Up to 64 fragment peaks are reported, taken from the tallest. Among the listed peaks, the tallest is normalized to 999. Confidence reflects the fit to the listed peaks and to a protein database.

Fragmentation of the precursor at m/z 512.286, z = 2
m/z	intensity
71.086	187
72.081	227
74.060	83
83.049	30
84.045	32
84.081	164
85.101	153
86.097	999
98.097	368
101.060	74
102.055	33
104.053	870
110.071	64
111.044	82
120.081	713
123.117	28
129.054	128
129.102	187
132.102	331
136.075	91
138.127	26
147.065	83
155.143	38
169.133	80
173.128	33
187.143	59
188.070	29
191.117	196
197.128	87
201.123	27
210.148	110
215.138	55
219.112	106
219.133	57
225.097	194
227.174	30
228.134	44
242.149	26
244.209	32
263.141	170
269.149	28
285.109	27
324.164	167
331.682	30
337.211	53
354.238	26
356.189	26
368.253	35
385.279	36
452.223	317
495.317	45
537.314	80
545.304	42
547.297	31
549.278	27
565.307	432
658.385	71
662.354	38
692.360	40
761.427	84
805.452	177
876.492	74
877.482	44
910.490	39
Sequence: SHVQIPVML [99%]
Modifications: none; Chemical formula: C46H78N12O12S; Matched intensity: 52%; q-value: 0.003; Observed mass: 1022.557 Da; Order taken from the database: S1-H2
What each peak is:
| m/z | ion |
|---|---|
| 132.102 | y1 |
| 263.141 | y2 |
| 225.097 | b2 |
| 324.164 | b3 |
| 452.223 | b4 |
| 565.307 | b5 |
| 662.354 | b6 |
| 331.682 | b6++ |
| 761.427 | b7 |
| 547.297 | b5-H2O |
| 537.314 | a5 |
| 169.133 | internal PV-CO |
| 197.128 | internal PV |
| 228.134 | internal VQ |
| 242.149 | internal QI |
| 72.081 | imm(V) |
| 84.045 | imm(Q-NH3) |
| 86.097 | imm(L/I) |
| 104.053 | imm(M) |
| 110.071 | imm(H) |

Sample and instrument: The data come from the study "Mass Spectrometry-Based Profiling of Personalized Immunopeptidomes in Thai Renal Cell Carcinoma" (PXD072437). Species: Homo sapiens. Immunopeptidomes of renal cell carcinoma tumours from 13 patients were profiled to find tumour-specific HLA class I ligands and neoantigens. Patient exome sequencing gave personalised protein databases. Peptides were identified by database search and de novo sequencing, and each tumour's peptides were fractionated and run as a fraction series. Experimental condition: material: kidney tumour tissue; clinical group: renal cell carcinoma; extract: HLA class I immunopeptides (W6/32 immunoprecipitation); fraction: 6. The peptides under study were measured in the absence of a protease digestion step. The instrument was Q Exactive HF.